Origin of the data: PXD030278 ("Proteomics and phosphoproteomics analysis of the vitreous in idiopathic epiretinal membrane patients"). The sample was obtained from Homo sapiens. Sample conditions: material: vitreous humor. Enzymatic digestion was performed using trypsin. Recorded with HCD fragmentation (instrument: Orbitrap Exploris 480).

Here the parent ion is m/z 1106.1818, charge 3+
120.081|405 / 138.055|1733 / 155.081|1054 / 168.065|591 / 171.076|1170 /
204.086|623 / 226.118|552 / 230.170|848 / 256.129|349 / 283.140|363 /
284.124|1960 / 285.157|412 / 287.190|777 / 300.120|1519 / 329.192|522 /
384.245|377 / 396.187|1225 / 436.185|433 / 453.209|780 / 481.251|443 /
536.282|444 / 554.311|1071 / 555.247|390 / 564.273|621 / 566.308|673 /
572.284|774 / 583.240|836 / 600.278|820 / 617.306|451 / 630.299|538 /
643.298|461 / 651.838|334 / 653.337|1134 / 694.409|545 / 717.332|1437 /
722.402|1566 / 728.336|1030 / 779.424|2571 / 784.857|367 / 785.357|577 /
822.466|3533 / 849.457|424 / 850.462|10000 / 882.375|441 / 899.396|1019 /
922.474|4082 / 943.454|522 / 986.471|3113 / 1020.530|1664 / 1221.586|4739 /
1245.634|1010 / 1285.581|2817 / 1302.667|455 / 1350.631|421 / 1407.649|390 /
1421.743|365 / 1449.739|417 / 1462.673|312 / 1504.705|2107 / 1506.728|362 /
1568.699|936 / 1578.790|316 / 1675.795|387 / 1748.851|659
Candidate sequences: {"(+229.16)-GPP(+15.99)GPAGAP(+15.99)GPQGFQGNPGEP(+15.99)GEP(+15.99)GVSGPM(+15.99)GPR": "35%"}
Neutral mass: 3315.524 Da
Assigned peaks: Imm-F 120.081 | int(GP) 155.081 | int(P(+15.99)G) 171.076 | int(PQ) 226.118 | intact tag 230.170 | int(GPQ) 283.140 | int(PGE) 284.124 | b1 287.190 | int(GEP(+15.99)) 300.120 | y3 329.192 | b2 384.245 | int(P(+15.99)GPQ) 396.187 | int(P(+15.99)GPQG) 453.209 | b4 554.311 | int(P(+15.99)GPQGF) 600.278 | y6 630.299 | y13++ 643.298 | y7-CH4SO 653.337 | a6 694.409 | y7 717.332 | b6 722.402 | b7 779.424 | y16++ 784.857 | y16++ isotope 785.357 | a8 822.466 | b8 850.462 | y10-CH4SO 922.474 | y10 986.471 | b10 1020.530 | y13-CH4SO 1221.586 | b12 1245.634 | y13 1285.581 | b13 1302.667 | y14-CH4SO 1350.631 | y15-CH4SO 1407.649 | a14 1421.743 | b14 1449.739 | y16-CH4SO 1504.705 | y16 1568.699 | b17 1748.851